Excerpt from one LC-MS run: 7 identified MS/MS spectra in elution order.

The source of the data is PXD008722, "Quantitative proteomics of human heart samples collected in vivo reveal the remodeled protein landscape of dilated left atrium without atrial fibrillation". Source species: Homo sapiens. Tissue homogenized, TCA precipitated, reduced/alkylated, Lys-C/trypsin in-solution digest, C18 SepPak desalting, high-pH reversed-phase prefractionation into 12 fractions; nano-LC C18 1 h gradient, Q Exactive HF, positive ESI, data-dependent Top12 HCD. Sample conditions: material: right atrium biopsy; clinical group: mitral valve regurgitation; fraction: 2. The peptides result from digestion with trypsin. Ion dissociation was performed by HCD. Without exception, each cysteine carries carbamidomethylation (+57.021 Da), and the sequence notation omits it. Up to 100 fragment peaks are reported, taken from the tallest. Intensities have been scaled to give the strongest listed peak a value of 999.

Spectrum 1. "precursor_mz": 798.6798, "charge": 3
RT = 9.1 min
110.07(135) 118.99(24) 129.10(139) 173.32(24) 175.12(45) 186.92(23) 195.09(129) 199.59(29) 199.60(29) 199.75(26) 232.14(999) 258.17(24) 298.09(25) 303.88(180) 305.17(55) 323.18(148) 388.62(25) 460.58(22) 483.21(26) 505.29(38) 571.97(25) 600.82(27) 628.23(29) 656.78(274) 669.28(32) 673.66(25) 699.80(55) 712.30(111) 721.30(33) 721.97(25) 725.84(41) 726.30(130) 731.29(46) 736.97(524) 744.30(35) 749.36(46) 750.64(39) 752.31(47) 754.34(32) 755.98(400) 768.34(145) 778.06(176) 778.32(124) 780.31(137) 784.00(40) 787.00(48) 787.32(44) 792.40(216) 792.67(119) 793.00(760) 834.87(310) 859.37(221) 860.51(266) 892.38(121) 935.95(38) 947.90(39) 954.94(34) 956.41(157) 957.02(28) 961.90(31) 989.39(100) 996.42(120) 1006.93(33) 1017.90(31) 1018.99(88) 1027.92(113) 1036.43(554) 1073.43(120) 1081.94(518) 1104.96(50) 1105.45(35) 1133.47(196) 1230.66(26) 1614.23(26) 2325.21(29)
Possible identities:
1. KGHCQDINECRHPGTCPDGR - 0.99
Precursor error: +0.2 ppm | Explained intensity: 74% | Residues whose order the peaks leave open: C10-R11, P13-D18
Ions assigned:
- 110.07: Imm-H
- 175.12: y1
- 195.09: int(GH)
- 232.14: y2
- 298.09: int(HC)
- 305.17: b3-H2O
- 323.18: b3
- 483.21: b4
- 628.23: int(PGTCPD)
- 656.78: y11^2
- 699.80: b11^2
- 712.30: y12-H2O^2
- 721.30: y12^2
- 726.30: b6
- 736.97: y18^3
- 744.30: y7-H2O
- 755.98: y19^3
- 768.34: b12^2
- 778.32: y13^2
- 792.67: parent-H2O^3
- 793.00: parent-NH3^3
- 834.87: y14^2
- 859.37: y8
- 892.38: y15^2
- 947.90: y16-NH3^2
- 956.41: y16^2
- 996.42: y9
- 1027.92: y17-NH3^2
- 1036.43: y17^2
- 1073.43: b18-NH3^2
- 1081.94: b18^2
- 1104.96: y18^2
- 1133.47: y19^2

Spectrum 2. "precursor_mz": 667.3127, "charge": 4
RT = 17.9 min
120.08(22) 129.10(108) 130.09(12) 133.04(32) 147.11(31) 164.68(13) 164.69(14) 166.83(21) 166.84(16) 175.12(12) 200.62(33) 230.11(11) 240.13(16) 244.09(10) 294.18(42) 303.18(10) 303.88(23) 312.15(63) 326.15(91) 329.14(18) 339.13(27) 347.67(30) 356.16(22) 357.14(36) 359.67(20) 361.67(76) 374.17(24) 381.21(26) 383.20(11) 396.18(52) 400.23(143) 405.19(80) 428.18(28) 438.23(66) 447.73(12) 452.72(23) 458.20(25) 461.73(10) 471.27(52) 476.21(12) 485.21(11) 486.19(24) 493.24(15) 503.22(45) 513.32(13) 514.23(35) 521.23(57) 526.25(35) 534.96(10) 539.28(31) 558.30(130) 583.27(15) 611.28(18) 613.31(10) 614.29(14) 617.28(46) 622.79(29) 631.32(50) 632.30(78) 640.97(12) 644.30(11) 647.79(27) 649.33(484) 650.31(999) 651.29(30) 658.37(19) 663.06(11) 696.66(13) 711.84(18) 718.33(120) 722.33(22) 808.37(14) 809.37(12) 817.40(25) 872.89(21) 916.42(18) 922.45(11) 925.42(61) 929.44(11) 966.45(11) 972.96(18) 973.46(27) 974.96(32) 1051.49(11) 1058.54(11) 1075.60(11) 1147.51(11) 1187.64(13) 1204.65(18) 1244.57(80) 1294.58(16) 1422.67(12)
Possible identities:
1. NARGDHASLENEKPGTGDVCSAPAGR - 0.99
Precursor error: -1.7 ppm | Explained intensity: 62% | Residues whose order the peaks leave open: N1-D5, G15-D18, A24-G25
Ions assigned:
- 133.04: Imm-C(cam)
- 175.12: y1
- 200.62: y4^2
- 240.13: int(APA)
- 244.09: int(EN)
- 303.18: y3
- 326.15: b6^2
- 359.67: y7^2
- 361.67: b7^2
- 383.20: y4-NH3
- 396.18: b8-H2O^2
- 400.23: y4
- 405.19: b8^2
- 428.18: int(PGTGD)
- 452.72: b9-H2O^2
- 458.20: y9-NH3^2
- 461.73: b9^2
- 471.27: y5
- 514.23: b5
- 526.25: b10^2
- 558.30: y6
- 583.27: b11^2
- 617.28: b18^3
- 622.79: y13^2
- 647.79: b12^2
- 650.31: b19^3
- 651.29: b6
- 663.06: parent-NH3^4
- 711.84: b13^2
- 718.33: y7
- 722.33: b7
- 808.37: y16^2
- 809.37: b8
- 817.40: y8
- 872.89: y17^2
- 916.42: b18-H2O^2
- 922.45: b9
- 925.42: b18^2
- 929.44: y18^2
- 966.45: b19-NH3^2
- 972.96: y19^2
- 973.46: y19^2 isotope
- 974.96: b19^2
- 1051.49: b10
- 1147.51: y12
- 1244.57: y13
- 1294.58: b12
- 1422.67: b13

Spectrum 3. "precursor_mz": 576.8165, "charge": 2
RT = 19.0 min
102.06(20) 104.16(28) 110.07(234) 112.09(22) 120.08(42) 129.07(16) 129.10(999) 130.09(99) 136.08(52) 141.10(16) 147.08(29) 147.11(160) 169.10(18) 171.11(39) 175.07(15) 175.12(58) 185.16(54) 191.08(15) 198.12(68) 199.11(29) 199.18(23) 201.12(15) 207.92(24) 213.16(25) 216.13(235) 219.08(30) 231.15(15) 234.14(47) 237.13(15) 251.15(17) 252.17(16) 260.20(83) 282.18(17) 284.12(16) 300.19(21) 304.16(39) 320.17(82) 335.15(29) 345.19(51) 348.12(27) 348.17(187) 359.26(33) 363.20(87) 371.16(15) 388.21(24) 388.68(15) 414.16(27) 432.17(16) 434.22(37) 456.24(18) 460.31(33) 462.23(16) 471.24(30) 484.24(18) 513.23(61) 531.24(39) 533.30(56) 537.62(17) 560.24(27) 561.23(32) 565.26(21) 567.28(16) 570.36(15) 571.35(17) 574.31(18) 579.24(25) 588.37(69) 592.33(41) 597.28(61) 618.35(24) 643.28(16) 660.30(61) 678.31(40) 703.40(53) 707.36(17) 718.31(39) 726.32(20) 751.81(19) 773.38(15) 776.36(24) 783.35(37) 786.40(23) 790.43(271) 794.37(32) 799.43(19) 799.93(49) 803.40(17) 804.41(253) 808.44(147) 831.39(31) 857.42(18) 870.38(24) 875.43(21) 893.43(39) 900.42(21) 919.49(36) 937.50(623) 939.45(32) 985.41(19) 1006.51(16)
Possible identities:
1. SKFSDQTVIK - 0.99
Precursor error: -0.2 ppm | Explained intensity: 54% | Residues whose order the peaks leave open: none
Ions assigned:
- 120.08: Imm-F
- 129.10: y1-H2O
- 130.09: y1-NH3
- 147.11: y1
- 198.12: b2-H2O
- 199.11: b2-NH3
- 216.13: b2
- 260.20: y2
- 345.19: b3-H2O
- 359.26: y3
- 363.20: b3
- 388.68: b7-H2O^2
- 432.17: int(SDQT)
- 460.31: y4
- 533.30: y9^2
- 565.26: b5
- 570.36: y5-H2O
- 571.35: y5-NH3
- 588.37: y5
- 703.40: y6
- 776.36: b7-H2O
- 790.43: y7
- 794.37: b7
- 875.43: b8-H2O
- 893.43: b8
- 919.49: y8-H2O
- 937.50: y8
- 1006.51: b9

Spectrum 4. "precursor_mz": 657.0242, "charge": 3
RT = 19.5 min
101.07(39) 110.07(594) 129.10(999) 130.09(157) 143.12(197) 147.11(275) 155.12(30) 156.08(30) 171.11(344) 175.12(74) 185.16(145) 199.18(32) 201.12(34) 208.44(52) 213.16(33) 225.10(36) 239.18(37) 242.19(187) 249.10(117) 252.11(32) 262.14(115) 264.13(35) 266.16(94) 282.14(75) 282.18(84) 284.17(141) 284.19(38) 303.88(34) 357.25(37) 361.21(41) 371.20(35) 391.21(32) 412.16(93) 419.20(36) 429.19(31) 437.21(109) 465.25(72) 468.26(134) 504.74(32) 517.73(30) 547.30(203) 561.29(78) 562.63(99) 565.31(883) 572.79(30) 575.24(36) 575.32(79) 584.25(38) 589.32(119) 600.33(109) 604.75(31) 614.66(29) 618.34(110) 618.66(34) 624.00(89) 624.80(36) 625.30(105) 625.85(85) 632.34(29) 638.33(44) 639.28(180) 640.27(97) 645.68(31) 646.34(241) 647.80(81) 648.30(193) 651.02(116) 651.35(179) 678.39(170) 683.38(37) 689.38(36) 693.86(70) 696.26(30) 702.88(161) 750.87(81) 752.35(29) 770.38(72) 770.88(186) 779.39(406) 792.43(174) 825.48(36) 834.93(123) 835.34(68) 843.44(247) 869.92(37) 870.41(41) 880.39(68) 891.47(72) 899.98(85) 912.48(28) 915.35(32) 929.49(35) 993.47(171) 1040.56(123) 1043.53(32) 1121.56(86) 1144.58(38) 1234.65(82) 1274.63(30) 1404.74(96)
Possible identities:
1. VALKGNIETNHNLPPSHK - 0.99
Precursor error: -1.7 ppm | Explained intensity: 68% | Residues whose order the peaks leave open: I7-E8
Ions assigned:
- 110.07: Imm-H
- 129.10: y1-H2O
- 130.09: y1-NH3
- 143.12: a2
- 147.11: y1
- 171.11: b2
- 225.10: int(SH)
- 242.19: int(LK)
- 252.11: int(NH)
- 264.13: int(PPS-H2O)
- 266.16: y2-H2O
- 282.14: int(PPS)
- 284.17: y2
- 284.19: b3
- 371.20: y3
- 419.20: int(PPSH)
- 465.25: y8^2
- 468.26: y4
- 547.30: y5-H2O
- 562.63: y15^3
- 565.31: y5
- 572.79: y10^2
- 589.32: b11^2
- 600.33: y16^3
- 624.00: y17^3
- 646.34: b12^2
- 651.02: parent-H2O^3
- 651.35: parent-NH3^3
- 678.39: y6
- 693.86: y12^2
- 702.88: b13^2
- 750.87: y13^2
- 770.38: y14-H2O^2
- 770.88: y14-NH3^2
- 779.39: y14^2
- 792.43: y7
- 825.48: b8
- 834.93: b16-NH3^2
- 891.47: y16-NH3^2
- 899.98: y16^2
- 929.49: y8
- 1040.56: b10
- 1043.53: y9
- 1144.58: y10
- 1404.74: b13

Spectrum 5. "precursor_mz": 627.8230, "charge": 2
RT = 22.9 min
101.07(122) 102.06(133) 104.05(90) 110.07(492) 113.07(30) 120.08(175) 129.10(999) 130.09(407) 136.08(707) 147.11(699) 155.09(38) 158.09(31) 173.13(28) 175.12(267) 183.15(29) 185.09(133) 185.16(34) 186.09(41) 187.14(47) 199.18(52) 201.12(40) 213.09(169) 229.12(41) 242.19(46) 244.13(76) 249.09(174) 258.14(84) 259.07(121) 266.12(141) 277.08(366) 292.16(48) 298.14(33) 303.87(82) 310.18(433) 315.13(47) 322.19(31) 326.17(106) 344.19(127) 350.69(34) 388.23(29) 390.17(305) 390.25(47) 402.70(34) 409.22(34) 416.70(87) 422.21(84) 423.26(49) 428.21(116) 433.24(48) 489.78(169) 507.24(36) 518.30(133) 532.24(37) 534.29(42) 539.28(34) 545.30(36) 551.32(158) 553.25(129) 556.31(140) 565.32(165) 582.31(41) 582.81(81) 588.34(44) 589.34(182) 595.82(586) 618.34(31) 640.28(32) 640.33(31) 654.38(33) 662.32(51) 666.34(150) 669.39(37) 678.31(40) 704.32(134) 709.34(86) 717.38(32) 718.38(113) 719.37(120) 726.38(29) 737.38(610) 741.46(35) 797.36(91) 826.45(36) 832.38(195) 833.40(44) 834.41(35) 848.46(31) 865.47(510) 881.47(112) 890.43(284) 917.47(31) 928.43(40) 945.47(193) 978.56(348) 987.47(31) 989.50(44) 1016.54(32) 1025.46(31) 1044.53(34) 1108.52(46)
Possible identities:
1. M[+15.9949]ELKADQLYK - 0.99
Precursor error: -0.9 ppm | Explained intensity: 65% | Residues whose order the peaks leave open: M1-E2
Ions assigned:
- 101.07: Imm-Q
- 102.06: Imm-E
- 104.05: Imm-M
- 129.10: y1-H2O
- 130.09: y1-NH3
- 136.08: Imm-Y
- 147.11: y1
- 213.09: b2-CH4SO
- 242.19: int(LK)
- 249.09: a2
- 259.07: b2-H2O
- 277.08: b2
- 292.16: y2-H2O
- 310.18: y2
- 315.13: int(ADQ)
- 326.17: b3-CH4SO
- 390.17: b3
- 416.70: b7^2
- 423.26: y3
- 428.21: int(ADQL)
- 433.24: y7^2
- 489.78: y8^2
- 534.29: y4-NH3
- 545.30: y9-H2O^2
- 551.32: y4
- 595.82: parent-CH4SO^2
- 640.33: b6-CH4SO
- 666.34: y5
- 719.37: y6-H2O
- 737.38: y6
- 832.38: b7
- 848.46: y7-NH3
- 865.47: y7
- 881.47: b8-CH4SO
- 917.47: a8
- 928.43: b8-NH3
- 945.47: b8
- 978.56: y8
- 1044.53: b9-CH4SO

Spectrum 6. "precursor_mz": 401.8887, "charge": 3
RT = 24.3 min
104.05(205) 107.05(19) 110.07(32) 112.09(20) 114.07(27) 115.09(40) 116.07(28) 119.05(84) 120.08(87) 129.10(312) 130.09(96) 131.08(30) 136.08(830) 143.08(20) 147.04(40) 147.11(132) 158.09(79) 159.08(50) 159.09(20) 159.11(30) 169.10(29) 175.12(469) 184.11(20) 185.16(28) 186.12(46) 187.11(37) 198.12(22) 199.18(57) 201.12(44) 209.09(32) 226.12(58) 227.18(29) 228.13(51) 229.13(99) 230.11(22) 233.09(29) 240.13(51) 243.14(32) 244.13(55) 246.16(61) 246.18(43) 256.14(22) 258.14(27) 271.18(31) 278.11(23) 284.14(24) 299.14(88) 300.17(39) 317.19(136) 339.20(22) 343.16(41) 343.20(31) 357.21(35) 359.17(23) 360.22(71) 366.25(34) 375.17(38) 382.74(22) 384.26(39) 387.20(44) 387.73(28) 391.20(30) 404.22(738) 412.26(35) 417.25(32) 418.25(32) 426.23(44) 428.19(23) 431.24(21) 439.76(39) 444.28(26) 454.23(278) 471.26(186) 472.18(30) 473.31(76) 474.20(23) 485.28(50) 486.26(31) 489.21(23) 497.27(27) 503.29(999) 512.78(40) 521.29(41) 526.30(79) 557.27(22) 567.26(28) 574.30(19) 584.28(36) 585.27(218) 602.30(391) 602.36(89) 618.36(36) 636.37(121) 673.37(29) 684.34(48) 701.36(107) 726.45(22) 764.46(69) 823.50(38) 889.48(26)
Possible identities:
1. KDLNMVVSAAR - 0.99
Precursor error: +0.1 ppm | Explained intensity: 59% | Residues whose order the peaks leave open: K1-D2
Ions assigned:
- 104.05: Imm-M
- 112.09: Imm-R-NH3
- 115.09: int(AA-CO)
- 131.08: int(SA-CO)
- 143.08: int(AA)
- 158.09: y1-NH3
- 159.08: int(SA)
- 159.11: int(VS-CO)
- 169.10: int(VS-H2O)
- 175.12: y1
- 187.11: int(VS)
- 226.12: b2-H2O
- 228.13: int(LN)
- 229.13: y2-NH3
- 230.11: int(SAA)
- 240.13: int(VSA-H2O)
- 243.14: y5-H2O^2
- 244.13: b2
- 246.16: y2
- 258.14: int(VSA)
- 300.17: y3-NH3
- 317.19: y3
- 339.20: b3-H2O
- 343.16: int(DLN)
- 357.21: b3
- 359.17: int(LNM)
- 387.20: y4-NH3
- 404.22: y4
- 454.23: b4-NH3
- 471.26: b4
- 474.20: int(DLNM)
- 485.28: y5-H2O
- 486.26: y5-NH3
- 503.29: y5
- 574.30: a5
- 584.28: b5-H2O
- 585.27: b5-NH3
- 602.30: b5
- 602.36: y6
- 673.37: a6
- 684.34: b6-NH3
- 701.36: b6

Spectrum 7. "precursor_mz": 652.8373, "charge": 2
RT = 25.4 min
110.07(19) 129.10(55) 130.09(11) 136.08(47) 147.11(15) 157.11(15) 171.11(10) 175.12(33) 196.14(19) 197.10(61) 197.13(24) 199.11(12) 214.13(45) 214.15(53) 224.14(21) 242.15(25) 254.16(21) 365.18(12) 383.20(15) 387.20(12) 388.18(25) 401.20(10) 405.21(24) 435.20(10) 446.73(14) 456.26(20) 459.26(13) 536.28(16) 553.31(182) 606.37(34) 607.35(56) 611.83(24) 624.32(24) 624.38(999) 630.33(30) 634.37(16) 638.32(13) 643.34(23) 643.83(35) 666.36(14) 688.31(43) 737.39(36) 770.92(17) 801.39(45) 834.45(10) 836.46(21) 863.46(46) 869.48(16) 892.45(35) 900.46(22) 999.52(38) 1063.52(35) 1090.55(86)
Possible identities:
1. QLYVLGHEAM[+15.9949]K - 0.99
Precursor error: +0.5 ppm | Explained intensity: 24% | Residues whose order the peaks leave open: Q1-L2, G6-E8, A9-M10
Ions assigned:
- 110.07: Imm-H
- 129.10: y1-H2O
- 130.09: y1-NH3
- 136.08: Imm-Y
- 147.11: y1
- 214.15: a2
- 224.14: b2-H2O
- 242.15: b2
- 365.18: y3
- 387.20: b3-H2O
- 388.18: b3-NH3
- 401.20: y7^2
- 405.21: b3
- 643.83: parent-H2O^2
- 688.31: y6
- 737.39: y7-CH4SO
- 801.39: y7
- 836.46: y8-CH4SO
- 900.46: y8
- 999.52: y9-CH4SO
- 1063.52: y9